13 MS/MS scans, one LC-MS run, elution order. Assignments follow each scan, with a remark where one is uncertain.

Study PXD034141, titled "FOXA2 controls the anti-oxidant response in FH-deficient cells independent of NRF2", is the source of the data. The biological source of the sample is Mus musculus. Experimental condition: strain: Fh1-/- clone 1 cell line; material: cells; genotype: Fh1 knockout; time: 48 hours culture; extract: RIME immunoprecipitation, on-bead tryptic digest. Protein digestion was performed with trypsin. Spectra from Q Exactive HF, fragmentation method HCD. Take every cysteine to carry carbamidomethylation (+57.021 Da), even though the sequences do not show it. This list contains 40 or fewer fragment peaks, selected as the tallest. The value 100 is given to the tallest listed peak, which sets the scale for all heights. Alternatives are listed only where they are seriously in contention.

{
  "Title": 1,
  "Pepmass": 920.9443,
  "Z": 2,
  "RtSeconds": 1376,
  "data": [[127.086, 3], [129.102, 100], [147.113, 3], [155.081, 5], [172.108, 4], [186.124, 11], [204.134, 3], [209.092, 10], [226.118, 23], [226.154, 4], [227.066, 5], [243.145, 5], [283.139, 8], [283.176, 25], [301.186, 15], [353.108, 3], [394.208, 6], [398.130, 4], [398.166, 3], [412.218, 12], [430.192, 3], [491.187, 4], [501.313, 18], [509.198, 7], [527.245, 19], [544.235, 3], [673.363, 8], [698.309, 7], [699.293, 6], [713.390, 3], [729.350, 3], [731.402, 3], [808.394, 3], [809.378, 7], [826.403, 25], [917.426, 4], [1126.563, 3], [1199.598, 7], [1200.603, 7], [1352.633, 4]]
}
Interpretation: QPGVM(ox)GFPGPKGANGEPGK
Certainty: 0.75
Peak assignments: y1 (147.113), y2 (204.134), y3 (301.186), y8 (729.350), y17++ (808.394), b2 (226.118), b3 (283.139), y1-H2O (129.102), y2-H2O (186.124), y3-H2O (283.176), y4-H2O (412.218), b2-NH3 (209.092), int(NGEP) (398.166)

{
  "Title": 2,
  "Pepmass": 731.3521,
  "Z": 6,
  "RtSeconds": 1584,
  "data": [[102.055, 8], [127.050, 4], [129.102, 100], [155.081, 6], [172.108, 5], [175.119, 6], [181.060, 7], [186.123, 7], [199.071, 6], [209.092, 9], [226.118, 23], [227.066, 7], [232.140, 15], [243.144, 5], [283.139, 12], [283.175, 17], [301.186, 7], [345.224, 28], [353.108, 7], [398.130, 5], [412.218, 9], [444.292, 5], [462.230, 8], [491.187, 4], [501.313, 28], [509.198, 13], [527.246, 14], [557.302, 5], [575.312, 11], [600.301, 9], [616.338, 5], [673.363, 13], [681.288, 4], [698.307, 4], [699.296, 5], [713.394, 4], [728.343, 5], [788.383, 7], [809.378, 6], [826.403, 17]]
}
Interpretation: FFPVAFVCCWGPGKGSSDTECRLLAGVPTTCSACLFLGR selected as M+2
Certainty: 0.35
Not ruled out: WNSNCQFFIRDLEQEVLCITVFERDQFSPDDFLGR selected as M+2 (confidence 0.10); GGGGGGGGGSCSDMSSMNPEYDYLFKLLLIGDSGVGKSCLLLR selected as M+1 (confidence 0.05)
More than one sequence is compatible with the scan.
Peak assignments for the leading candidate: y1 (175.119), y2 (232.140), y3 (345.224), imm. E (102.055)

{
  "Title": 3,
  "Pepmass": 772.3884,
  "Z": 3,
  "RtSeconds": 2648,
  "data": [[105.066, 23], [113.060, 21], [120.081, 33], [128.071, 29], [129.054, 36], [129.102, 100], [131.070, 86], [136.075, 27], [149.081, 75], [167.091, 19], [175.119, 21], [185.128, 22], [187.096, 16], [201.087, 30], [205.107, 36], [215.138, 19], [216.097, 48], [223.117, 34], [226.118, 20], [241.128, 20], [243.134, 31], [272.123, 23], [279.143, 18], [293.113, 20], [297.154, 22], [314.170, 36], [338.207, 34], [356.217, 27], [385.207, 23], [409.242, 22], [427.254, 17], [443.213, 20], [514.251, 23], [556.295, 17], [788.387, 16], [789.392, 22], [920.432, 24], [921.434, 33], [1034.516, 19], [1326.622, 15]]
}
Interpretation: unassigned

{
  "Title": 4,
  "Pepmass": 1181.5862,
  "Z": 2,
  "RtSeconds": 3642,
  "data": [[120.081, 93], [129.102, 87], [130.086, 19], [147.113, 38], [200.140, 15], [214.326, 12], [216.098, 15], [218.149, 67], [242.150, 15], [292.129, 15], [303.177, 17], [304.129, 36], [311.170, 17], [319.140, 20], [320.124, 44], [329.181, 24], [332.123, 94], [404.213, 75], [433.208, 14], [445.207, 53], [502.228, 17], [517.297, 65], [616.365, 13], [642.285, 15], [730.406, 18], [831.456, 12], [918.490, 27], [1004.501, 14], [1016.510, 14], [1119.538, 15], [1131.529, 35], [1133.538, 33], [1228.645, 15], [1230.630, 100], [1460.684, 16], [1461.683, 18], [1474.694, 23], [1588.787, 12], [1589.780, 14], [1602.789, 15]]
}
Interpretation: not identified

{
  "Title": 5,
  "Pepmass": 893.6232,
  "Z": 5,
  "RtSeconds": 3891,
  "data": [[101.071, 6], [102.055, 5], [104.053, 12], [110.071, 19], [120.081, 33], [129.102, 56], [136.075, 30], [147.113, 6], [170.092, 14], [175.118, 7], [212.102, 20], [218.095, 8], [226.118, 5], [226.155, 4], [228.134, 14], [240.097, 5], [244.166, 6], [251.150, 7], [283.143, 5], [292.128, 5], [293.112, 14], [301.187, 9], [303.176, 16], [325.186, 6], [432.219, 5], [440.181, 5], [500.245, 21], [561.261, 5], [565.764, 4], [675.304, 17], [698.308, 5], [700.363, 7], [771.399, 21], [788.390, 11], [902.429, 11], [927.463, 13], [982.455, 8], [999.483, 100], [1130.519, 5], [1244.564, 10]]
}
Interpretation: MNVARQNNDSDCGAFVLQYCKHLALSQPFSFTQQDM(ox)PK selected as M+2
Certainty: 0.45
Not ruled out: DLSNHLKKSDFPVTVTVESPSSSETDETEDSSESVQEAPQK (confidence 0.10); M(ox)NVARQNNDSDCGAFVLQYCKHLALSQPFSFTQQDMPK selected as M+2 (confidence 0.05)
Peak assignments for the leading candidate: y1 (147.113), y2 (244.166), y10 (1244.564), y16++ (927.463), b6 (700.363), b10 (1130.519), b10++ (565.764), y1-H2O (129.102), y2-H2O (226.155), a2 (218.095), imm. Q (101.071), imm. M (104.053), imm. H (110.071), imm. F (120.081), imm. Y (136.075)

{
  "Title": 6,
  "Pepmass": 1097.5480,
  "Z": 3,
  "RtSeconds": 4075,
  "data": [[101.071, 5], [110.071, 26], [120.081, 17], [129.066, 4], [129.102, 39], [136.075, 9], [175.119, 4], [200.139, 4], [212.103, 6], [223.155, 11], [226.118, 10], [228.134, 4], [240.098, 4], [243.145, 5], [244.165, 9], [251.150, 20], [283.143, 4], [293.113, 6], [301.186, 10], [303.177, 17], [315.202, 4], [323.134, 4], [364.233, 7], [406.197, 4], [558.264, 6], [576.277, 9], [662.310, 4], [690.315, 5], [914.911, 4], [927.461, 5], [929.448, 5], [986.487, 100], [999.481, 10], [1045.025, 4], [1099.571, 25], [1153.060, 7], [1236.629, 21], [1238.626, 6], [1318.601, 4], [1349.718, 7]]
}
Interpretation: ADNKFNKEQQN(deam)AFYEILHLPNLTEEQR
Certainty: 0.75
Not ruled out: ADNKFNKEQQ(deam)NAFYEILHLPNLTEEQR (confidence 0.05); ADNKFNKEQ(deam)QNAFYEILHLPNLTEEQR (confidence 0.05)
The peaks do not settle the modification site.
Peak assignments for the leading candidate: y1 (175.119), y2 (303.177), y5 (662.310), y8 (986.487), y9 (1099.571), y10 (1236.629), y11 (1349.718), b5 (576.277), b6 (690.315), b11 (1318.601), b15++ (914.911), b19++ (1153.060), b5-H2O (558.264), b8-H2O (929.448), int(NL-CO) (200.139), int(PN) (212.103), int(LH-CO) (223.155), int(NL) (228.134), int(NK) (243.145), int(LH) (251.150), int(YE) (293.113), int(ILH) (364.233), int(YEI) (406.197), imm. Q (101.071), imm. H (110.071), imm. F (120.081), imm. Y (136.075)

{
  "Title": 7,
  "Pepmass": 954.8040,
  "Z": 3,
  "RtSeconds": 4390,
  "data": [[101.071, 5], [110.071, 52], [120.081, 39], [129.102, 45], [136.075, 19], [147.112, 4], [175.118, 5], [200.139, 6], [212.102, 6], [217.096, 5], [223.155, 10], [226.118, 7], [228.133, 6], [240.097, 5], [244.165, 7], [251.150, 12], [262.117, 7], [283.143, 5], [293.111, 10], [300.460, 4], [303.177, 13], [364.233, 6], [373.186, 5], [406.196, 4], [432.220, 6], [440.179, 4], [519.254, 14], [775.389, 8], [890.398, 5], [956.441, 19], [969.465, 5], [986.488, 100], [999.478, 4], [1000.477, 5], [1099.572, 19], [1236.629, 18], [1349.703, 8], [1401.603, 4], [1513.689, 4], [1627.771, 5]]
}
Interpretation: FNKEQQN(deam)AFYEILHLPNLTEEQR
Certainty: 0.85
Not ruled out: FNKEQQ(deam)NAFYEILHLPNLTEEQR (confidence 0.10); FNKEQ(deam)QNAFYEILHLPNLTEEQR (confidence 0.05)
The peaks do not settle the modification site.
PTMs: deamidation on N7
Mass error: -2.9 ppm
Intensity explained: 77%
Bonds covered: 11 of 22
Peak assignments for the leading candidate: y1 (175.118), y2 (303.177), y3 (432.220), y6 (775.389), y8 (986.488), y9 (1099.572), y10 (1236.629), y11 (1349.703), b2 (262.117), b4 (519.254), b7 (890.398), b12 (1513.689), y8-NH3 (969.465), b3-NH3 (373.186), int(NL-CO) (200.139), int(PN) (212.102), int(LH-CO) (223.155), int(NL) (228.133), int(LH) (251.150), int(YE) (293.111), int(ILH) (364.233), int(YEI) (406.196), int(FYE) (440.179), imm. Q (101.071), imm. H (110.071), imm. F (120.081), imm. Y (136.075)

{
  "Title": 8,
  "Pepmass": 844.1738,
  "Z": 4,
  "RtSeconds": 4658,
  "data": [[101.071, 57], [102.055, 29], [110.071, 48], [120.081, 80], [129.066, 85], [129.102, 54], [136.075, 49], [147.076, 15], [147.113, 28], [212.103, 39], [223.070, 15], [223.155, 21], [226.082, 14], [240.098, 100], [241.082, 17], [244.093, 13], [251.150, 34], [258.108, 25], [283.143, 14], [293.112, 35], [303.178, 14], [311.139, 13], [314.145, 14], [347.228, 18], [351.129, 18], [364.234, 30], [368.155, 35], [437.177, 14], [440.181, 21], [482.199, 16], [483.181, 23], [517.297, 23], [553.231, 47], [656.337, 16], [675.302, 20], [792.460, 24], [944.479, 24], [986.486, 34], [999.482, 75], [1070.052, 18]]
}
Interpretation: EQQNAFYEILHLPNLNEEQRN(deam)GFIQSLK
Certainty: 0.45
Not ruled out: EQQNAFYEILHLPN(deam)LNEEQRNGFIQSLK (confidence 0.05); EQQNAFYEILHLPNLN(deam)EEQRNGFIQSLK (confidence 0.05)
The peaks do not settle the modification site.
Peak assignments for the leading candidate: y1 (147.113), y3 (347.228), y7 (792.460), y16++ (944.479), b2 (258.108), y1-H2O (129.102), b2-H2O (240.098), b2-NH3 (241.082), b3-H2O (368.155), b4-H2O (482.199), b4-NH3 (483.181), b5-H2O (553.231), a1 (102.055), int(PN) (212.103), int(LH-CO) (223.155), int(NE-H2O) (226.082), int(NE) (244.093), int(LH) (251.150), int(FY-CO) (283.143), int(YE) (293.112), int(FY) (311.139), int(QNA) (314.145), int(ILH) (364.234), int(FYE) (440.181), imm. Q (101.071), imm. H (110.071), imm. F (120.081), imm. Y (136.075)

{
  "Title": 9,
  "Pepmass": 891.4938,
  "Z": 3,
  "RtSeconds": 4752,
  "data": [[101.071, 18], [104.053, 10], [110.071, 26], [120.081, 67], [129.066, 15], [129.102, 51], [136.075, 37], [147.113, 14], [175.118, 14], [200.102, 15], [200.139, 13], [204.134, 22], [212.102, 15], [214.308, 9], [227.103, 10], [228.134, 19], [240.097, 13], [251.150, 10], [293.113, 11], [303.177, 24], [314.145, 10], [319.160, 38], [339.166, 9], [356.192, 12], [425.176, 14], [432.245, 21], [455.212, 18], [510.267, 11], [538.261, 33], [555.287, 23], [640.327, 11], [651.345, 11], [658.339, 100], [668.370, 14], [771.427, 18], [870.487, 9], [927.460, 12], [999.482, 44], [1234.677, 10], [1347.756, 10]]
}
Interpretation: none found

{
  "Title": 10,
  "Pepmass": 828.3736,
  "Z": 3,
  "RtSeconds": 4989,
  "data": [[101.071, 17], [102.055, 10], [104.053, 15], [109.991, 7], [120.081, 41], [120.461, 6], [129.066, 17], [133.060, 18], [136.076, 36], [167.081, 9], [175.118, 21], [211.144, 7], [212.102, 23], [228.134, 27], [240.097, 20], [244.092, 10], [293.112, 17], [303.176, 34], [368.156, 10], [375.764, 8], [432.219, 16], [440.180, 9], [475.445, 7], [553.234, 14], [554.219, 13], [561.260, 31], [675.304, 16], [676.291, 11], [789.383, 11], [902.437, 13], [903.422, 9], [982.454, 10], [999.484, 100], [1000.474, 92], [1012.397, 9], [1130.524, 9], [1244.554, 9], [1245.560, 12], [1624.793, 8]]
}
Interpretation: not identified

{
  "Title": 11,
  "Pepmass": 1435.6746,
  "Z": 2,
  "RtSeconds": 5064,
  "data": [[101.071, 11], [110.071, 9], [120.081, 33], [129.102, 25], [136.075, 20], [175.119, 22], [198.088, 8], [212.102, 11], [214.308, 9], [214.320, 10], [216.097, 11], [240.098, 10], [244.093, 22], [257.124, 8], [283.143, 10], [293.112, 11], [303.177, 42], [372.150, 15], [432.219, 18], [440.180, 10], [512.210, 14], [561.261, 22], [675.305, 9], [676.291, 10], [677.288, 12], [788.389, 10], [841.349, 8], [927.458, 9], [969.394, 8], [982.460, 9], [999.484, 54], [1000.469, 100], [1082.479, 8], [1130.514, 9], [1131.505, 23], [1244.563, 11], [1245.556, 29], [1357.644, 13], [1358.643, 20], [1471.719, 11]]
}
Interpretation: DQQSAFYEILNMPNLNEEQRNGFI
Certainty: 0.60
Peak assignments: b2 (244.093), b3 (372.150), b6 (677.288), b8 (969.394), b9 (1082.479), b5-H2O (512.210), a2 (216.097), int(FYE) (440.180), imm. Q (101.071), imm. F (120.081), imm. Y (136.075)

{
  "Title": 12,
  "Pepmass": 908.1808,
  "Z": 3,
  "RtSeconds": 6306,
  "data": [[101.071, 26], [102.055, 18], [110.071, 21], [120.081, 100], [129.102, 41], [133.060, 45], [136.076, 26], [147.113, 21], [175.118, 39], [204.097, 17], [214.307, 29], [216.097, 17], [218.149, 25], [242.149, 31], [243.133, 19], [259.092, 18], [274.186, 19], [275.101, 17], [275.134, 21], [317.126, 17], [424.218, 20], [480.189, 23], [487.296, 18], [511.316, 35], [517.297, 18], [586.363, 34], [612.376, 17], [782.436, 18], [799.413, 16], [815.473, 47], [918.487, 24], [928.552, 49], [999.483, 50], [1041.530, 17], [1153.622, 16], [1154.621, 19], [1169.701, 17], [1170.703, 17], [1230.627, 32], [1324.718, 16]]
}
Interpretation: QQLAELVVEEAEVLQILTQVNVVR selected as M+2
Certainty: 0.90
PTMs: none
Intensity explained: 30%
Bonds covered: 8 of 23
Peak assignments: y1 (175.118), y2 (274.186), y4 (487.296), y5 (586.363), y7 (815.473), y8 (928.552), y10 (1169.701), b7 (782.436), b4-NH3 (424.218), a1 (101.071), imm. E (102.055), y10 13C (1170.703)

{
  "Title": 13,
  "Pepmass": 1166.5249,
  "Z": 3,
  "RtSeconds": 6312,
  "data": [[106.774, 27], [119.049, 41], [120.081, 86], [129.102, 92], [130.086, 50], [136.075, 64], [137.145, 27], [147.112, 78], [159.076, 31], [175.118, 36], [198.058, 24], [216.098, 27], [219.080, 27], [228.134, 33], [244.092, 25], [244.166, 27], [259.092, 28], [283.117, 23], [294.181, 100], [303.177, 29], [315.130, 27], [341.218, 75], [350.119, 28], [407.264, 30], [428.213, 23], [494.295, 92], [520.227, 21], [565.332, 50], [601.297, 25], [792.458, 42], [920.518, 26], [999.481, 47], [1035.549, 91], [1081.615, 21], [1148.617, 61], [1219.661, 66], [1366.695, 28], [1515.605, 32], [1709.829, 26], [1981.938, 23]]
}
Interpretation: AGN(deam)ALGGVDNEEEEELGDEAMM(ox)ALDQNLASLFK
Certainty: 0.80
Not ruled out: AGN(deam)ALGGVDNEEEEELGDEAM(ox)MALDQNLASLFK (confidence 0.05)
The peaks do not settle the modification site.
Peak assignments for the leading candidate: y1 (147.112), y2 (294.181), y3 (407.264), y4 (494.295), y5 (565.332), y7 (792.458), y8 (920.518), y9 (1035.549), y10 (1148.617), y11 (1219.661), y12 (1366.695), b3 (244.092), b4 (315.130), b5 (428.213), b15 (1515.605), y1-H2O (129.102), y1-NH3 (130.086), a3 (216.098), int(AS) (159.076), int(M(ox)A) (219.080), int(NL) (228.134), int(EE) (259.092), int(AMM(ox)) (350.119), imm. F (120.081)